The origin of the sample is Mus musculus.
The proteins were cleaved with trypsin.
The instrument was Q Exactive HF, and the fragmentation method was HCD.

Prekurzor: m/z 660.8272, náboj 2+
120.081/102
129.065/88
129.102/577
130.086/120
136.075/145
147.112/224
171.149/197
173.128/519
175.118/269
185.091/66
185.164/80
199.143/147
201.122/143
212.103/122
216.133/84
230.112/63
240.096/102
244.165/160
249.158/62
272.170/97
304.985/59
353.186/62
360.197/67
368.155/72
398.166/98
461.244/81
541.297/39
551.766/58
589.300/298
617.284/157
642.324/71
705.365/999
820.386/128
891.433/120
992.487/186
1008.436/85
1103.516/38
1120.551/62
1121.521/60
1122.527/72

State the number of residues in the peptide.
A total of 13 residues.

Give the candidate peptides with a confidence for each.
TVQTADPFTGAGR (confidence 0.99)

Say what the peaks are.
y7+ at 705.365, a2+ at 173.128, y1+ at 175.118, y10+ at 992.487, b2+ at 201.122, y8+ at 820.386, int(QT-H2O) at 212.103, y9+ at 891.433, immonium F at 120.081, int(GA) at 129.065, y5+ at 461.244, y4+ at 360.197, int(QT) at 230.112, y11+ at 1120.551, y7++ at 353.186, y11-H2O++ at 551.766, y11-NH3+ at 1103.516

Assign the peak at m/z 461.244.
The identity of the m/z 461.244 peak is y5+: the last 5 residues (TGAGR), charge 1+.

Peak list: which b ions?
b2.